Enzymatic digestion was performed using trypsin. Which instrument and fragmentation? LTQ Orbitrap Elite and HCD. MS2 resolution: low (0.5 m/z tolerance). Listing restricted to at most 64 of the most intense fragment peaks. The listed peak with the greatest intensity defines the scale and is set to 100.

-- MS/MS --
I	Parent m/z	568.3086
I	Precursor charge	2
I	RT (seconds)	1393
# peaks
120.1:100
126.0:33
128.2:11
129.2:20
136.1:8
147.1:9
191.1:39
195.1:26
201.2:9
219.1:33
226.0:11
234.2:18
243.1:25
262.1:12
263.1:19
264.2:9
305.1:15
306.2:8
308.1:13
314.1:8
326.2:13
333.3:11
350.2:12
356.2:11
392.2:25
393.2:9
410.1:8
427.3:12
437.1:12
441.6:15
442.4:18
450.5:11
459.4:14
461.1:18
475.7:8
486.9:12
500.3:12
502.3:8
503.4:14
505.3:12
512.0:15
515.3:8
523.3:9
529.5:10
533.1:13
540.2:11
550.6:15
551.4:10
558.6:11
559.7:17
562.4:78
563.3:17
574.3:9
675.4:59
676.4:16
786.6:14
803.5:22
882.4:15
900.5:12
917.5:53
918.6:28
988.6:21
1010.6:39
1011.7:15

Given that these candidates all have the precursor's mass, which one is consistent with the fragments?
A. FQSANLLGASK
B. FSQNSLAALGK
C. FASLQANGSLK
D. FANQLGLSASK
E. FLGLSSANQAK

D = FANQLGLSASK. Matched b and y fragment ions: 5 for A, 3 for B, 6 for C, 15 for D and 5 for E.

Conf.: 99%
Peak identities:
  147.1 y1
  234.2 y2
  392.2 y4
  505.3 y5
  562.4 y6
  675.4 y7
  803.5 y8
  917.5 y9
  459.4 y9++
  988.6 y10
  219.1 b2
  333.3 b3
  461.1 b4
  574.3 b5
  129.2 y1-H2O
  900.5 y9-NH3
  201.2 b2-H2O
  191.1 a2
  305.1 y3 or a3
  393.2 y4 M+1
  563.3 y6 M+1
  676.4 y7 M+1
  918.6 y9 M+1